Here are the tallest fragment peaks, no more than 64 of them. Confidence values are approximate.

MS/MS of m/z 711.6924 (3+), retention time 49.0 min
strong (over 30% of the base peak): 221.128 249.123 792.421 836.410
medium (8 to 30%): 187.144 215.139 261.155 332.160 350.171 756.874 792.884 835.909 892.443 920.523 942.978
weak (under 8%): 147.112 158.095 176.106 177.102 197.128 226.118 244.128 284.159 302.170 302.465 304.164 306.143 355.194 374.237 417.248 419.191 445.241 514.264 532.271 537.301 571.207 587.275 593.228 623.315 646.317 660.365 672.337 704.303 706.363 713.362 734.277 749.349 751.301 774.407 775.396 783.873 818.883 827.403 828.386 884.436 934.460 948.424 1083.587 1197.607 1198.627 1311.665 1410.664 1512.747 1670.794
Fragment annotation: 147.112 y1 +K; 261.155 y2 +N; 374.237 y3 +I; 537.301 y4 +Y; 792.421 y7 +PGT; 920.523 y8 +K; 1083.587 y9 +Y; 1197.607 y10 +N; 1311.665 y11 +N; 713.362 y12++ +N; 1512.747 y13 +S; 756.874 y13++; 1670.794 y15 +SA; 835.909 y15++; 892.443 y16++ +L; 942.978 y17++ +T; 249.123 b2 +TF; 350.171 b3 +T; 244.128 y2-NH3; 774.407 y7-H2O; 775.396 y7-NH3; 783.873 y14-NH3++; 827.403 y15-NH3++; 934.460 y17-NH3++; 332.160 b3-H2O; 445.241 b4-H2O; 532.271 b5-H2O; 221.128 a2; 187.144 TL-CO internal; 197.128 TL-H2O internal; 215.139 TL internal; 284.159 TLS-H2O internal; 302.170 TLS internal; 419.191 PGTY internal; 646.317 PGTYIN internal; 836.410 y15++ M+1
Rank 1: TFTLSASNNNYKPGTYINK [99%]
PTMs: none | Monoisotopic mass: 2132.0538 Da | Precursor error: +0.7 ppm | Cleavages seen: 14 of 18 | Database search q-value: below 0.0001 | Protein: chitinase (100117528, A0A7M7H4J2) | Residues: 279-297 | Protein's organism: Nasonia vitripennis | Observed mass: 2132.055 Da | Order not shown by the fragments: T1-F2, S5-A6, P13-T15

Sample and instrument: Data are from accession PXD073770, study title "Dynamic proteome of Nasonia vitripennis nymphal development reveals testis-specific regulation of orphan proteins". Sampled organism(s): Nasonia vitripennis. Enzyme used for proteolysis: trypsin. Spectrometer: Q Exactive HF.